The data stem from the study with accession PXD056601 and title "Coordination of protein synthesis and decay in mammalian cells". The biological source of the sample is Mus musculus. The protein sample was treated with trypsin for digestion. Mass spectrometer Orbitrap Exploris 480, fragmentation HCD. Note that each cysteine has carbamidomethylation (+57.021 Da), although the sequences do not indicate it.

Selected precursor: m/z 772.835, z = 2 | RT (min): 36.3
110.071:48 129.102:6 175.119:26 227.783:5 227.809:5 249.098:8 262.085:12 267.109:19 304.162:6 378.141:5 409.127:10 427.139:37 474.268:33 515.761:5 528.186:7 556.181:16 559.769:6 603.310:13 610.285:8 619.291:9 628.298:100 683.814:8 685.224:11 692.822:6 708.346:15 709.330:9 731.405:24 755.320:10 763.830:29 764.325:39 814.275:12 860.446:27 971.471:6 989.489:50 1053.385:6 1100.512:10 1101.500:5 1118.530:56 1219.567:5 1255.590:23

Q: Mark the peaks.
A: 175.119 [y1+ +R], 304.162 [y2+ +E], 474.268 [y4+ +GL], 603.310 [y5+ +E], 731.405 [y6+ +K], 860.446 [y7+ +E], 989.489 [y8+ +E], 1118.530 [y9+ +E], 559.769 [y9++], 1255.590 [y10+ +H], 628.298 [y10++], 692.822 [y11++ +E], 427.139 [b3+ +CEH], 556.181 [b4+ +E], 685.224 [b5+ +E], 971.471 [y8-H2O+], 1100.512 [y9-H2O+], 1101.500 [y9-NH3+], 619.291 [y10-H2O++], 683.814 [y11-H2O++], 409.127 [b3-H2O+], 1053.385 [b8-H2O+], 262.085 [a2+], 528.186 [a4+], 763.830 [precursor-H2O++], 764.325 [precursor-NH3++], 249.098 [internal EH-H2O], 267.109 [internal EH], 110.071 [imm(H)]

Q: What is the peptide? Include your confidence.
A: CEHEEEKEGLER (confidence 0.99)